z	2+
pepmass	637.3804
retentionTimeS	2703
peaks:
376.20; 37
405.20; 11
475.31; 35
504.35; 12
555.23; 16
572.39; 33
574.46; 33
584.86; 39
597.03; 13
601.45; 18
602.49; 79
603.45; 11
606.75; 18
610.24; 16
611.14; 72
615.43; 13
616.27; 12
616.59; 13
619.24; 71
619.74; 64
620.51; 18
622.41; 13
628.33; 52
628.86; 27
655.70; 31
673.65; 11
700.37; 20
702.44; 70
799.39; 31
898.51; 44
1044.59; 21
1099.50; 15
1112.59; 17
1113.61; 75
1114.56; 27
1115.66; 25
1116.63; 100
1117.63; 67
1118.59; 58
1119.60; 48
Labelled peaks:
572.39	y6+
700.37	y7+
799.39	y8+
898.51	y9+
376.20	b1+
574.46	b3+
702.44	b4+
1099.50	b9+
555.23	y6-NH3+
475.31	y5+ or b2+
628.33	prec-H2O++
Call: [TMTpro]-AVVQPGGSVR [confident]
Chemical formula: C49[13C]7H97N15[15N]2O16
Mass error: -1.0 ppm
Explained intensity: 28%
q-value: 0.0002
Protein's organism: Streptomyces formicae
Observed mass: 1272.746 Da

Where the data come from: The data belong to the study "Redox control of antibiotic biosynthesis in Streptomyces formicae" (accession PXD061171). The sample was obtained from Streptomyces formicae. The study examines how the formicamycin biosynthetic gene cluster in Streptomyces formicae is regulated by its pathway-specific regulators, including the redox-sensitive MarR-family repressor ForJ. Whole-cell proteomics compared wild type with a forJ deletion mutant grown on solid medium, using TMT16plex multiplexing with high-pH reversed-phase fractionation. Sample details: material: whole-cell biomass; medium: SFM agar; time: 5 days growth. Digestion of the proteins employed trypsin. MS instrument: Orbitrap Eclipse | fragmentation: CID. Fragment masses are of low resolution, good to about 0.5 m/z.